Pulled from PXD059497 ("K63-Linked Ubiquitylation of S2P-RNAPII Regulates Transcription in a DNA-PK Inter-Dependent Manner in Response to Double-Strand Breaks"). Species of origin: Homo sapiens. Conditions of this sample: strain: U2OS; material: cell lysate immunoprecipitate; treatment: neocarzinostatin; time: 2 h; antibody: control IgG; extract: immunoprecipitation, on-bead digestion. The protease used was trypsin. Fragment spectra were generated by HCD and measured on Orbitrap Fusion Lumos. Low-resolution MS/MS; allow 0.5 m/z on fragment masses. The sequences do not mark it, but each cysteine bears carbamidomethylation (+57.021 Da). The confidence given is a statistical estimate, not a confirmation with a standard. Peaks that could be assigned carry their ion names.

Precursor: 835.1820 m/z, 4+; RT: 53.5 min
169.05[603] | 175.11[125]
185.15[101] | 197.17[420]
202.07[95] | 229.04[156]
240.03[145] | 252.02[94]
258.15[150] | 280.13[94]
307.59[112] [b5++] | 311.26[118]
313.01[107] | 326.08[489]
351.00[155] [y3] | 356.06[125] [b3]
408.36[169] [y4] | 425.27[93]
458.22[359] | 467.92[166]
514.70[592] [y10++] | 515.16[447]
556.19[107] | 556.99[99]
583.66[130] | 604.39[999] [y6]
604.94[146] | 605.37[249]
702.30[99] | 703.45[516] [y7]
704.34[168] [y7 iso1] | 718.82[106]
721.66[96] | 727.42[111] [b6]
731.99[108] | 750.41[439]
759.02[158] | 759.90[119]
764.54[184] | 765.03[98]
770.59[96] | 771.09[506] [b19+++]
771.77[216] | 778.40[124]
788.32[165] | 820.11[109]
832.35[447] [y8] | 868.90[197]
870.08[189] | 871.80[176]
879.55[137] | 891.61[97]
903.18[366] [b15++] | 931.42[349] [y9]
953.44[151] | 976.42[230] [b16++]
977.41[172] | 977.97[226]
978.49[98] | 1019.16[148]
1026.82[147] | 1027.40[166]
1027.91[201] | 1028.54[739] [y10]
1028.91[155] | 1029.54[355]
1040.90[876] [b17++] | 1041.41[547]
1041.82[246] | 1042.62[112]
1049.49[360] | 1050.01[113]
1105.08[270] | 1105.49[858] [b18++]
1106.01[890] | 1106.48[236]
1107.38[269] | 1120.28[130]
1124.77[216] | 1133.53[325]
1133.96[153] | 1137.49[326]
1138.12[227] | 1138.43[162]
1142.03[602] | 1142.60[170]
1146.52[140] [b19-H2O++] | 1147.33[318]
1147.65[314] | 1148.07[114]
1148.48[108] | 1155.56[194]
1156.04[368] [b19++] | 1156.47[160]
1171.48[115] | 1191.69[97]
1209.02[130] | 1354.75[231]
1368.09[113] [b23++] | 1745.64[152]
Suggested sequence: ARQEELYSELQARETFEKTPVEVPVGGFK (secure)
PTMs: none | Chemical formula: C149H233N39O48 | Precursor mass error: -0.0 ppm | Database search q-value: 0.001 | From protein: Plectin (PLEC, Q15149) | Order taken from the database: A1-Q3, Y7-T15, P24-V25, G27-K29